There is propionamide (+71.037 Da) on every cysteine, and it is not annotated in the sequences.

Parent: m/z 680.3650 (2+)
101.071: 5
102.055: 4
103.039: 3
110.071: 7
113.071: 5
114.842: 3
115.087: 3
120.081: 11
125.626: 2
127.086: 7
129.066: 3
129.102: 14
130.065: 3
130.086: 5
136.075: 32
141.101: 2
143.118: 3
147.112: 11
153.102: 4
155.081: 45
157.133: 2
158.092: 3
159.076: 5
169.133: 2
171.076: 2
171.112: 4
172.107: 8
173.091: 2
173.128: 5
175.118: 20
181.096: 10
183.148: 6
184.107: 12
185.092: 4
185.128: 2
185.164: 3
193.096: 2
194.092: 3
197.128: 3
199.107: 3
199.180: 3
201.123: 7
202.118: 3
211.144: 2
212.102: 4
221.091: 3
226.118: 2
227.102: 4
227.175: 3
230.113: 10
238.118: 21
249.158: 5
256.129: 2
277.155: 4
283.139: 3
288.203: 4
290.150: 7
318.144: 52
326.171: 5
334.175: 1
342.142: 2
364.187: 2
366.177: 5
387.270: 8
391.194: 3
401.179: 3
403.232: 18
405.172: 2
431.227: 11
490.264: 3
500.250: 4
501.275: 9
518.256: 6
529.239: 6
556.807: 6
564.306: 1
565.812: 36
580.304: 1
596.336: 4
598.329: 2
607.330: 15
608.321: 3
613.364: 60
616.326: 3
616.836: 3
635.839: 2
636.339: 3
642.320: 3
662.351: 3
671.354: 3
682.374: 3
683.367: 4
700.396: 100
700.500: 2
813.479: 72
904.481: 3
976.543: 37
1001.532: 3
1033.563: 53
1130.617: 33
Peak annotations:
ion	m/z
y1	175.118
y2	288.203
y3	387.270
y5	613.364
y6	700.396
y7	813.479
y8	976.543
y9	1033.563
y10	1130.617
y10 2+	565.812
b2	129.066
b3	230.113
y1-NH3	158.092
y5-NH3	596.336
y6-NH3	683.367
y10-H2O 2+	556.807
y11-H2O 2+	607.330
y12-H2O 2+	635.839
y12-NH3 2+	636.339
b3-H2O	212.102
b5-H2O	366.177
b6-H2O	529.239
b7-H2O	642.320
a2	101.071
a3	202.118
parent-H2O 2+	671.354
internal PG-CO	127.086
internal PG	155.081
internal GT	159.076
internal TP-CO	171.112
internal LS-CO	173.128
internal TP-H2O	181.096
internal SP	185.092
internal GY-CO	193.096
internal TP	199.107
internal LS	201.123
internal GY	221.091
internal PE	227.102
internal GTP-H2O	238.118
internal YL-CO	249.158
internal GTP	256.129
internal YL	277.155
internal PGY	318.144
internal PEV	326.171
internal GYL	334.175
internal YLS	364.187
internal PGYL	431.227
internal PGYLS	518.256
immonium E	102.055
immonium Y	136.075
Interpretation: AGTPGYLSPEVLR
Assignment confidence: 99%
Mods: none
Elemental formula: C61H98N16O19
Calculated mass: 1358.7194 Da
Precursor error: -2.9 ppm
Share of listed intensity explained: 78%
Cleavages seen: 10 of 12
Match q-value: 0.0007
Neutral mass: 1358.715 Da

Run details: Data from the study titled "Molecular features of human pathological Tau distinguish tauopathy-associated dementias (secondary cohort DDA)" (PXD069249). The analysed material came from Homo sapiens. Sample details: material: brain tissue, Brodmann area 39; extract: sarkosyl-insoluble fraction; clinical group: corticobasal degeneration. The peptides come from proteins digested with trypsin. Spectra were recorded on Q Exactive HF using HCD fragmentation.